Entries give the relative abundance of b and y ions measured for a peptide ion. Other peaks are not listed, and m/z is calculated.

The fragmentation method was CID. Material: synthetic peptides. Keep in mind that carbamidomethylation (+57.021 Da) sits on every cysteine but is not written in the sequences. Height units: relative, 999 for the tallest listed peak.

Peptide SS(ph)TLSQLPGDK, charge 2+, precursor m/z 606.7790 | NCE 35
'255.038': 30 b2
'262.140': 10 y2
'319.161': 20 y3
'356.085': 100 b3
'416.214': 999 y4
'469.169': 60 b4
'479.764': 30 y9^2
'529.298': 200 y5
'556.201': 70 b5
'563.263': 10 y10^2
'657.357': 100 y6
'684.260': 50 b6
'744.389': 430 y7
'797.344': 280 b7
'857.473': 100 y8
'894.397': 10 b8
'958.520': 30 y9
'1066.445': 40 b10

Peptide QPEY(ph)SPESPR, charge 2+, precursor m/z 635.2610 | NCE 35
'272.172': 350 y2
'355.161': 30 b3
'359.204': 609 y3
'488.246': 30 y4
'522.705': 320 y8^2
'571.232': 50 y9^2
'585.299': 999 y5
'672.331': 689 y6
'911.318': 20 b7
'915.361': 110 y7
'998.350': 10 b8
'1044.403': 40 y8

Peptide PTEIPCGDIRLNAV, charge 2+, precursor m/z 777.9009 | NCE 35
'328.150': 130 b3
'441.234': 180 b4
'538.287': 10 b5
'557.787': 80 y10^2
'570.279': 20 b10^2
'572.352': 30 y5
'614.329': 40 y11^2
'626.821': 30 b11^2
'678.851': 20 y12^2
'683.843': 70 b12^2
'685.436': 170 y6
'698.318': 20 b6
'719.361': 90 b13^2
'729.375': 50 y13^2
'755.339': 80 b7
'857.484': 40 y8
'870.366': 80 b8
'983.450': 20 b9
'1017.515': 30 y9
'1114.567': 999 y10
'1139.551': 10 b10
'1227.651': 70 y11
'1356.694': 20 y12

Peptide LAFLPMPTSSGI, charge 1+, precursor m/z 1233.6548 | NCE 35
'542.334': 10 b5
'561.288': 470 y6
'673.374': 90 b6
'692.328': 20 y7
'789.381': 999 y8
'871.475': 50 b8
'902.465': 270 y9
'958.507': 50 b9
'1045.539': 150 b10
'1049.534': 160 y10
'1102.560': 140 b11
'1120.571': 20 y11

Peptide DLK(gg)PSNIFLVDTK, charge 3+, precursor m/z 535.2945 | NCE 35
'229.118': 80 b2
'248.160': 80 y2
'288.174': 30 y5^2
'361.708': 200 y6^2
'363.187': 60 y3
'385.196': 30 b6^2
'418.250': 50 y7^2
'441.738': 460 b7^2
'462.256': 270 y4
'471.256': 480 b3
'475.271': 30 y8^2
'515.272': 140 b8^2
'567.314': 999 y10^2
'571.814': 110 b9^2
'575.340': 400 y5
'621.348': 60 b10^2
'655.341': 30 b5
'678.862': 30 b11^2
'688.383': 450 y11^2
'722.408': 679 y6
'729.385': 10 b12^2
'744.925': 10 y12^2
'769.384': 110 b6
'835.492': 20 y7
'882.468': 130 b7
'1029.536': 20 b8

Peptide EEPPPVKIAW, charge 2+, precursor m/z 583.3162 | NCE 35
'205.097': 60 y1
'259.092': 20 b2
'276.134': 20 y2
'454.274': 999 y8^2
'517.313': 30 y4
'713.434': 30 y6
'810.487': 30 y7
'907.540': 50 y8
'961.535': 30 b9

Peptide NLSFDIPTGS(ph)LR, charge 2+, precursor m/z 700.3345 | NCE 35
'228.134': 200 b2
'288.203': 110 y2
'315.166': 60 b3
'355.665': 60 y6^2
'412.207': 10 y7^2
'455.201': 120 y3
'462.235': 110 b4
'512.223': 240 y4
'543.255': 90 y9^2
'577.262': 390 b5
'586.771': 140 y10^2
'613.271': 260 y5
'643.313': 270 y11^2
'690.346': 779 b6
'710.323': 999 y6
'787.398': 50 b7
'823.407': 260 y7
'888.446': 40 b8
'938.434': 350 y8
'945.468': 60 b9
'1085.503': 400 y9
'1172.535': 490 y10
'1225.550': 20 b11

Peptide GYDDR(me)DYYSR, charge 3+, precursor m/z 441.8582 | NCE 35
'221.092': 80 b2
'262.151': 30 y2
'294.642': 10 y4^2
'311.135': 20 b5^2
'336.119': 20 b3
'368.648': 20 b6^2
'425.214': 100 y3
'437.214': 10 y6^2
'450.180': 20 b7^2
'494.728': 80 y7^2
'531.712': 20 b8^2
'552.241': 999 y8^2
'588.278': 20 y4
'736.290': 10 b6

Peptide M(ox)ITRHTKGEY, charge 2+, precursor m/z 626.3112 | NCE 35
'261.127': 21 b2
'368.145': 21 y3
'378.695': 64 b6^2
'442.742': 404 b7^2
'471.253': 191 b8^2
'496.240': 170 y4
'518.276': 128 b4
'535.774': 999 b9^2
'552.793': 64 y9^2
'597.288': 191 y5
'655.334': 149 b5
'734.347': 85 y6
'756.382': 106 b6
'884.477': 106 b7
'890.448': 21 y7
'941.499': 64 b8
'991.496': 85 y8